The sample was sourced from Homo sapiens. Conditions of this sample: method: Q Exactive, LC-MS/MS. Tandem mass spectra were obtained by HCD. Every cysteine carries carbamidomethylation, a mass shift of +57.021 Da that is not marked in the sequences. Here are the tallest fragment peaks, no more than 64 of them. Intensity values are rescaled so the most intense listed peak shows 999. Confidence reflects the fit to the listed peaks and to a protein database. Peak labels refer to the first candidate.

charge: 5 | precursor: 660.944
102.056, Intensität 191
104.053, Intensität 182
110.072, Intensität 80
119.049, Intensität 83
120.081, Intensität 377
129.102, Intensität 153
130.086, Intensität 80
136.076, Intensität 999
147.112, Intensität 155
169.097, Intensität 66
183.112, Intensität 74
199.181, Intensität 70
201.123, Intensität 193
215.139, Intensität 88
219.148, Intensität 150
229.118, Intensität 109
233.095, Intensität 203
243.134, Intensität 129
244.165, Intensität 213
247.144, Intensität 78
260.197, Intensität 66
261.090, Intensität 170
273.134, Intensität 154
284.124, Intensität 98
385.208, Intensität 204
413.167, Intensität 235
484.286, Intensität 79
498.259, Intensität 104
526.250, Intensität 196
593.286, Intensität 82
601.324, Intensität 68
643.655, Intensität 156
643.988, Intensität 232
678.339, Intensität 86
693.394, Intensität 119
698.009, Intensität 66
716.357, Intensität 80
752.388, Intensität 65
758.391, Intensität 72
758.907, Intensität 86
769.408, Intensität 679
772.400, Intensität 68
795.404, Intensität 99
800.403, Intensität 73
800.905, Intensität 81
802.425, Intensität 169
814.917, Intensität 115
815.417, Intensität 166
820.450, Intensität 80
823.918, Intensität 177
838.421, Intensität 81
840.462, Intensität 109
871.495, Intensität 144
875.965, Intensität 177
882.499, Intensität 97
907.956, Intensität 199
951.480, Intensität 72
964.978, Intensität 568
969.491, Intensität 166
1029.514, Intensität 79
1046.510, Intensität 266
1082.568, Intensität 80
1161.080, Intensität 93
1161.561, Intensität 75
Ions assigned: 147.11 is y1 +K, 260.20 is y2 +L, 484.29 is y4 +SH, 840.46 is y7 +DQL, 969.49 is y8 +E, 1082.57 is y9 +L, 907.96 is y16++, 1046.51 is b8, 129.10 is y1-H2O, 130.09 is y1-NH3, 951.48 is y8-H2O, 678.34 is b11-NH3++, 964.98 is b16-NH3++, 102.06 is Imm-E, 104.05 is Imm-M, 110.07 is Imm-H
Rank 1: WIQTKMEEIGRISIEMNGTLEDQLSHLK selected as M+1 (prob. 45%) or WIQTKMEEIGRISIEMN[Deamidated]GTLEDQLSHLK (prob. 40%) or NWLEGEHHGRLGIFPANYVEVLPADEIPK (prob. 5%)
Protein: Alpha-actinin-4 (ACTN4, O43707)
Position in protein: 664-691
Taxon: Homo sapiens
Neutral mass: 3299.684 Da (M+1 peak)